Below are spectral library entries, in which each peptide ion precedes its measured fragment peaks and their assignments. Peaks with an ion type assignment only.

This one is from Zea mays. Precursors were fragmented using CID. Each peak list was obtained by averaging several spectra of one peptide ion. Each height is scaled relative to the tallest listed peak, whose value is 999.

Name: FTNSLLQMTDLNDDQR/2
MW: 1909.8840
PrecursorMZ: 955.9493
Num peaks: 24
418.196 145 y3
432.181 231 b4-H2O
450.191 248 b4
533.223 268 y4
535.280 335 a5
545.264 530 b5-H2O
563.275 606 b5
647.266 523 y5
676.355 760 b6
760.346 474 y6
787.388 187 b7-NH3
804.413 437 b7
875.372 651 y7
917.447 154 b8-H2O
918.429 148 b8-NH3
935.455 431 b8
946.935 344 p-H2O^2+
947.430 845 p-NH3^2+
958.416 335 y8-H2O
976.419 999 y8
1107.457 823 y9
1218.492 134 y10-NH3
1235.516 758 y10
1348.599 396 y11
Confidence: confident, 99%